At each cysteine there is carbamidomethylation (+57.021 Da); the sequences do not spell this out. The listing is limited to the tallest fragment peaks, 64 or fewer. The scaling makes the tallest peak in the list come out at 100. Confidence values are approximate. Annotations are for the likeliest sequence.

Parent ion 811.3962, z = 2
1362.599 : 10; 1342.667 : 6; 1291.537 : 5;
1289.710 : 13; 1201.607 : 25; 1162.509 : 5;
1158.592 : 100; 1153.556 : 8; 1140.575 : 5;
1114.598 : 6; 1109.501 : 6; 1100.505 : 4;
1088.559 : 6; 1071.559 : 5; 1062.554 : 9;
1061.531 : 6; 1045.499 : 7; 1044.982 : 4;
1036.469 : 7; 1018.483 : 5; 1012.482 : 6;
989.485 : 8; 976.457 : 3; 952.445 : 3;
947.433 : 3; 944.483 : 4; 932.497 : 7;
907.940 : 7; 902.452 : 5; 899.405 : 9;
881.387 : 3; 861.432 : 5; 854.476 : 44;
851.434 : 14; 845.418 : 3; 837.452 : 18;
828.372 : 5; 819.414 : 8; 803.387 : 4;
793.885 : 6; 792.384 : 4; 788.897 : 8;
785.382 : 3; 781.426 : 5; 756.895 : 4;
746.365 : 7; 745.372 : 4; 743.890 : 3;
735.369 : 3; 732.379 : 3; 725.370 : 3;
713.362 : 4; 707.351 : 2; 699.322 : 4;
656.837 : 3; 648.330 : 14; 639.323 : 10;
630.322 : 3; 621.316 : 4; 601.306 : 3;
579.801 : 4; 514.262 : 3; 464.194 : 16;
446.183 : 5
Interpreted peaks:
  446.183 b3-18
  464.194 b3
  579.801 y10^2
  639.323 y11-18^2
  648.330 y11^2
  699.322 internal PELTEE
  819.414 y7
  932.497 y8
  1061.531 y9
  1140.575 y10-18
  1158.592 y10
  1162.509 b9
  1362.599 b11
Best match: YYHPELTEEEALK, probability 0.99
Chemical formula: C74H108N16O25
Monoisotopic mass: 1620.7672 Da
Matched intensity: 36%
Bond coverage: 7 of 12
From protein: Proteasome subunit beta (BN1205_058240, B9PX34)
Species: Toxoplasma gondii
Observed mass: 1620.778 Da

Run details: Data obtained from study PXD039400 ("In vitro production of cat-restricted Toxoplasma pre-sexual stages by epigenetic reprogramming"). The study's record names Homo sapiens and Toxoplasma gondii RH. Peptides were generated by digestion with trypsin. For these measurements the instrument was Q Exactive HF.